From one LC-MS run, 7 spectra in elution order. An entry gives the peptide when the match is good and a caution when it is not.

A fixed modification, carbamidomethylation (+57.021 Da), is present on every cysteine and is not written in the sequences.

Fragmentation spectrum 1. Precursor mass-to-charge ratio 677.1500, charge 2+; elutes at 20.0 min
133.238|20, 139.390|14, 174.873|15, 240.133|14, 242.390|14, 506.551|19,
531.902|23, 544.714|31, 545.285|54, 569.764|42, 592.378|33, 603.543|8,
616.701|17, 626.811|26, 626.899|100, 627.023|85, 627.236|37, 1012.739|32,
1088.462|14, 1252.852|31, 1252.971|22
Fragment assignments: none made
Proposed sequence: no reliable match

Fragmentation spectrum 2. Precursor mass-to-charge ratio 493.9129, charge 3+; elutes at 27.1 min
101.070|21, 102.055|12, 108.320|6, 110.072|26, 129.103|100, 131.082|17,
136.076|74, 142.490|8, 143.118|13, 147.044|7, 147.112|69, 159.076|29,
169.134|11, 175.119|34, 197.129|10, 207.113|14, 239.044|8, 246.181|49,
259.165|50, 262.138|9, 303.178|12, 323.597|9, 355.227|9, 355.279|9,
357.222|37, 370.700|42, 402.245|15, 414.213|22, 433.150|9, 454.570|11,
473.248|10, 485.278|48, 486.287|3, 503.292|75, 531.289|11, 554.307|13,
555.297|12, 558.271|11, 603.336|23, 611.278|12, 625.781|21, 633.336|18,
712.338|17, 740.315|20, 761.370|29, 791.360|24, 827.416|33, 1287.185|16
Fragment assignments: imm(Q) 101.07 | imm(E) 102.06 | y1 175.12 | y2 303.18 | b3 357.22 | y3 402.25 | b4 485.28 | y4 503.29 | b5-18 554.31 | b5-17 555.30 | y6 761.37
Proposed sequence: RTVQSM(ox)EETVQR, 95%
Formula: C58H102N20O23S
Explained intensity: 27%

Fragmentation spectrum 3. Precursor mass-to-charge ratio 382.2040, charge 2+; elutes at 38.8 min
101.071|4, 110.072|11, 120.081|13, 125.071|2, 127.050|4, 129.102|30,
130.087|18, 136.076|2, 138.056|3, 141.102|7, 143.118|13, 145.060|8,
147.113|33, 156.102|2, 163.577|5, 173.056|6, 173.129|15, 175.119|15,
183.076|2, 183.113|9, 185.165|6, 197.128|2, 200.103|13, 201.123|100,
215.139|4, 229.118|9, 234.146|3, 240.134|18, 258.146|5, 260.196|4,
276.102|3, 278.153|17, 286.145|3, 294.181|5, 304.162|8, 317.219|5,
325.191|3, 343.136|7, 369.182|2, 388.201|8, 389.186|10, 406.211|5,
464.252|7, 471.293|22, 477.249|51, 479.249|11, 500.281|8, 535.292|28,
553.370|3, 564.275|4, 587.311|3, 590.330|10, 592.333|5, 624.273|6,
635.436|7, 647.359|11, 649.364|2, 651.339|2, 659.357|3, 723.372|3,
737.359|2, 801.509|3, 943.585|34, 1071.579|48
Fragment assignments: y1-18 129.10 | y1-17 130.09 | y1 147.11 | a2 201.12 | b2 229.12 | y2 260.20 | internal AM(ox)G 276.10 | y3 317.22 | internal LAM(ox)G 389.19 | y4 464.25 | y5-64 471.29 | y5 535.29
Proposed sequence: DLAM(ox)GIK, 90%
Formula: C32H58N8O11S
Explained intensity: 38%

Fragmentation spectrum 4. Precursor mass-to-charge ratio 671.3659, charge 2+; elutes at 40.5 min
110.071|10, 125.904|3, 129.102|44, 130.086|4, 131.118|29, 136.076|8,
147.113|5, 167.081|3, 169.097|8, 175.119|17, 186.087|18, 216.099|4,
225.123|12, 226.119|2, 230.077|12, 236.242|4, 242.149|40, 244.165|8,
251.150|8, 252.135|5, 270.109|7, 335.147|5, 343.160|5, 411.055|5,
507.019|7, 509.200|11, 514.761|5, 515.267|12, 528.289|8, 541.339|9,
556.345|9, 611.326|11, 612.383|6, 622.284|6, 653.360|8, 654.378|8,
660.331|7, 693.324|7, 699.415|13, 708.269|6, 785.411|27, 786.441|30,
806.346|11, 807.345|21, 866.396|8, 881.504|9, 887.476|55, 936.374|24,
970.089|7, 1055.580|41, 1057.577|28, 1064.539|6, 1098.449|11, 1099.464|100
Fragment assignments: y1 175.12 | b2 186.09 | b3-17 270.11 | y11(2+) 528.29 | y5 541.34 | y6 612.38 | y7 699.42 | y8 786.44 | y11 1055.58
Proposed sequence: ANTPATSSAGPVLR, 85%
Formula: C56H96N18O20
Explained intensity: 19%

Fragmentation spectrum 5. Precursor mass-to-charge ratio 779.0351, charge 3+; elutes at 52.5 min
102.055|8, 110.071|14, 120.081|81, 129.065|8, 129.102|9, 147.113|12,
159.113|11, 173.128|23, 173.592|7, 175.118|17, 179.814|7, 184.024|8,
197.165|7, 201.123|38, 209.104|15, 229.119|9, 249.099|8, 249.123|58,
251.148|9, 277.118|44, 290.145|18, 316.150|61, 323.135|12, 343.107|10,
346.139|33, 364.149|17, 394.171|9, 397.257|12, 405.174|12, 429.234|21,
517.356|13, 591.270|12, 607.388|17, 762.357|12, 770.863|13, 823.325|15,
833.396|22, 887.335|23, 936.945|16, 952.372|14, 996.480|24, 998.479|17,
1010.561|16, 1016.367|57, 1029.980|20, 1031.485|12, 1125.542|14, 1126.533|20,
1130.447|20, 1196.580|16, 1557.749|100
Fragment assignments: imm(E) 102.06 | imm(H) 110.07 | imm(F) 120.08 | y1-18 129.10 | y1 147.11 | a2 249.12 | b2 277.12 | internal ESV 316.15 | b3-18 346.14 | b3 364.15 | y3 397.26 | y5 607.39 | y17(2+) 936.95 | y9 1010.56
Proposed sequence: FESVGQNSSCQTSTTNPLHIK, 90%
Formula: C97H155N29O36S
Explained intensity: 37%

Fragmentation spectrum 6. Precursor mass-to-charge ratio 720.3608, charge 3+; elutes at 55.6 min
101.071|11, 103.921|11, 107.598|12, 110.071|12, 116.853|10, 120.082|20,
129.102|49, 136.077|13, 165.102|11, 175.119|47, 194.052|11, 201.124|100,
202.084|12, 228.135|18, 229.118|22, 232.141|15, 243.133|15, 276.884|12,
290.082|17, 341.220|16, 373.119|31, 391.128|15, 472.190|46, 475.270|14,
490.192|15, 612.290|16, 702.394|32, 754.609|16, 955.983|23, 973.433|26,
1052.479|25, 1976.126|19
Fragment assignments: none made
Proposed sequence: unidentified

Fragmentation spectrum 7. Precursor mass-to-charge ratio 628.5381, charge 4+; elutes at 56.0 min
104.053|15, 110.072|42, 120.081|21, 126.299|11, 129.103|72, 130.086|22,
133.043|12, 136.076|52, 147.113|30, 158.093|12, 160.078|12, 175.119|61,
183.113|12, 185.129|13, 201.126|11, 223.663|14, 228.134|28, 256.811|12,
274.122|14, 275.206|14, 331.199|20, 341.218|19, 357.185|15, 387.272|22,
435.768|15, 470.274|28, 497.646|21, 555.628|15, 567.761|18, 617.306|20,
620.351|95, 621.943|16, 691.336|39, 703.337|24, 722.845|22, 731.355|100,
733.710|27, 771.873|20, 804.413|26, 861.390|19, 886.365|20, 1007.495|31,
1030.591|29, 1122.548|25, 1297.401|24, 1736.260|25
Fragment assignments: imm(M) 104.05 | y1-18 129.10 | y1-17 130.09 | imm(C(cam)) 133.04 | imm(Y) 136.08 | y1 147.11 | y2 275.21 | b3 357.19 | b4 470.27 | b5 617.31 | b6 731.36 | y8 1007.50 | y9 1122.55
Proposed sequence: RAELM(ox)NLAACNEDPYLEDDKK, 90%
Formula: C104H167N29O39S2
Explained intensity: 36%

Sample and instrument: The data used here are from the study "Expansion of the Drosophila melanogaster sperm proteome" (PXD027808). Organism: Drosophila melanogaster. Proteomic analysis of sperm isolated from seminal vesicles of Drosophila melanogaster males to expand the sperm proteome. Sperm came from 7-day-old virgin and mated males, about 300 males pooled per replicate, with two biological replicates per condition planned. Sample details: strain: w1118; material: sperm from seminal vesicles; time: 7 days old; medium: cornmeal medium. The digest was prepared with trypsin. Measured on Q Exactive.